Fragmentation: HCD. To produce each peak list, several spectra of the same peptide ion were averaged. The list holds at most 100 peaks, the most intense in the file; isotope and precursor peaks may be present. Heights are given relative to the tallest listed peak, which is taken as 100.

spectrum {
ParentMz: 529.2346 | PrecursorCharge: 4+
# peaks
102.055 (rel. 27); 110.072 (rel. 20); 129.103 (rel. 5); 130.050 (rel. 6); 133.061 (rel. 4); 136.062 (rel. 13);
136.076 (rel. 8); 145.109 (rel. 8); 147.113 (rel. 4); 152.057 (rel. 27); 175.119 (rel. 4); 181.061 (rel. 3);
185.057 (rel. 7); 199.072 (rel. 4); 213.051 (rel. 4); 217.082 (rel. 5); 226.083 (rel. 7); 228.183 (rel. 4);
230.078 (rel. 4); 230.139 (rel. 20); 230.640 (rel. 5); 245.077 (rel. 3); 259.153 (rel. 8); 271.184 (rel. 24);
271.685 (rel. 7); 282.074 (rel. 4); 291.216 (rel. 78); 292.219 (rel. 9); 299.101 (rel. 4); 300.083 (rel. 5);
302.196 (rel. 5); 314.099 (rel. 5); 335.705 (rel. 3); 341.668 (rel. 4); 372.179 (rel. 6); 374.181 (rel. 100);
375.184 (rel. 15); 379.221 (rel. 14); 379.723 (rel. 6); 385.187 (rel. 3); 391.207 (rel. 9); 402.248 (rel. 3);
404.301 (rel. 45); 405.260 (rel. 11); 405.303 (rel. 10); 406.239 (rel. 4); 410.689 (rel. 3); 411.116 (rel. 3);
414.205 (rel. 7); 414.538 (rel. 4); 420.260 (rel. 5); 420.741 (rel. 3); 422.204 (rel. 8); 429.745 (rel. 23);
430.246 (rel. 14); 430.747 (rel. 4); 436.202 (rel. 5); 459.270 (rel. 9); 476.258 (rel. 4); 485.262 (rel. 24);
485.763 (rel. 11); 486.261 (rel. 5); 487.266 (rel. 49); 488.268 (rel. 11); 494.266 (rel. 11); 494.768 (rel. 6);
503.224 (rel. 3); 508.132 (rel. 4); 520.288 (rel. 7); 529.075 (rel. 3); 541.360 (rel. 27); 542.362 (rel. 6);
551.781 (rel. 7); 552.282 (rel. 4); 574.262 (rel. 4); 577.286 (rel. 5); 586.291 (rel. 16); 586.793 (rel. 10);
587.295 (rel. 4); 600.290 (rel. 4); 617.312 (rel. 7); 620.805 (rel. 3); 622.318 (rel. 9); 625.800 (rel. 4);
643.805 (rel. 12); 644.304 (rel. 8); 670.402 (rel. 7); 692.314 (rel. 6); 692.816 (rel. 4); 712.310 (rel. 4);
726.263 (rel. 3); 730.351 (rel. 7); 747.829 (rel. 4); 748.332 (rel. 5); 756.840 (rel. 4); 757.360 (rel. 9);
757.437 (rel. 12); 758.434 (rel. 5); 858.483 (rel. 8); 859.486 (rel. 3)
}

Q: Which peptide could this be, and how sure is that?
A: (itraq4)-NDIENDS(ph)DETSEHIK(itraq4) (prob. 99%)

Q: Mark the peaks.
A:
m/z 291.216: y1
m/z 404.301: y2
m/z 541.360: y3
m/z 271.184: y3++
m/z 670.402: y4
m/z 335.705: y4++
m/z 757.437: y5
m/z 379.221: y5++
m/z 858.483: y6
m/z 429.745: y6++
m/z 494.266: y7++
m/z 551.781: y8++
m/z 259.153: b1
m/z 374.181: b2
m/z 487.266: b3
m/z 730.351: b5
m/z 420.741: y6-H2O++
m/z 485.262: y7-H2O++
m/z 586.291: y9-H3PO4++
m/z 643.805: y10-H3PO4++
m/z 459.270: a3
m/z 199.072: int. SE-H2O
m/z 217.082: int. SE
m/z 230.078: int. ND
m/z 245.077: int. DE
m/z 102.055: E immonium
m/z 110.072: H immonium
m/z 145.109: intact tag
m/z 271.685: y3++ M+1
m/z 292.219: y1 M+1
m/z 375.184: b2 M+1
m/z 379.723: y5++ M+1
m/z 405.303: y2 M+1
m/z 430.246: y6++ M+1
m/z 430.747: y6++ M+2
m/z 485.763: y7-H2O++ M+1
m/z 486.261: y7-H2O++ M+2
m/z 488.268: b3 M+1
m/z 494.768: y7++ M+1
m/z 542.362: y3 M+1
m/z 552.282: y8++ M+1
m/z 586.793: y9-H3PO4++ M+1
m/z 587.295: y9-H3PO4++ M+2
m/z 644.304: y10-H3PO4++ M+1
m/z 758.434: y5 M+1
m/z 859.486: y6 M+1

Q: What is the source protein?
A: Probable ATP-dependent helicase PF08_0048 (PF08_0048, C0H4W3), residues 527 to 541.

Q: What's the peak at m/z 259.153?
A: The m/z 259.153 peak is b1, meaning the first residue (N), charge 1+.